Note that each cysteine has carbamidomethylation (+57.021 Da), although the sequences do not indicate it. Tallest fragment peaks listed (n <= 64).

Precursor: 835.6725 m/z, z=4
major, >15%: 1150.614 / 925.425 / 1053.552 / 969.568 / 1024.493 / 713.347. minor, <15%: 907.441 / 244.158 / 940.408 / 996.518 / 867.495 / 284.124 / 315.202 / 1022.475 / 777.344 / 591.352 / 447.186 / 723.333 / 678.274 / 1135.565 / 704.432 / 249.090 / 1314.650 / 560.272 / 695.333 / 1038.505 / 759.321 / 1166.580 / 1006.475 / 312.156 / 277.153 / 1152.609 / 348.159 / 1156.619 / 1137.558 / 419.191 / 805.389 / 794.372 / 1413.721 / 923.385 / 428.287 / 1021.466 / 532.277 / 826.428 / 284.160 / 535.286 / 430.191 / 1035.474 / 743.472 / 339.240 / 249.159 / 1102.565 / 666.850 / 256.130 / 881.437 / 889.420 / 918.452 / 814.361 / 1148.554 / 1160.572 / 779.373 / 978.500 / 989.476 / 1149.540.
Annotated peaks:
y3 315.202
y4 428.287
y5 591.352
y6 704.432
y7 867.495
y9 1053.552
y10 1150.614
b2 249.090
b3 348.159
b6 678.274
b7 777.344
b8 940.408
b10 1166.580
b3-CH4SO 284.160
b7-CH4SO 713.347
b8-NH3 923.385
b9-H2O 1035.474
b10-H2O 1148.554
b10-NH3 1149.540
YL-CO internal 249.159
YL internal 277.153
PGE internal 284.124
PDV internal 312.156
PLK internal 339.240
VSNE internal 430.191
PGEY internal 447.186
PGEYI internal 560.272
PGEYIY internal 723.333
Putative peptide: TM(ox)VSNEVYLLPLKDDGSPDVPGEYIYIAPK (fairly confident)
Modifications: oxidation on M2 | Calculated monoisotopic mass: 3338.6632 Da | Matched intensity: 59% | Bonds covered: 13 of 29 | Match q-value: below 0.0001 | Protein: Glycogen debranching enzyme (SMACR_01428, A0A8S8ZXT7) | Location: 5-34 | Protein's organism: Sordaria macrospora | Measured neutral mass: 3338.661 Da

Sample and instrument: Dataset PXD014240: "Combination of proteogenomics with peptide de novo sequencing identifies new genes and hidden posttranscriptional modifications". Sample source (organism): Sordaria macrospora. Sample details: strain: R19027 (wild type); genotype: wild type; genome: PRJNA391581; material: mycelium; time: 7 days; medium: BMM liquid medium; method: trypsin digestion, pH 8. Digestion: trypsin.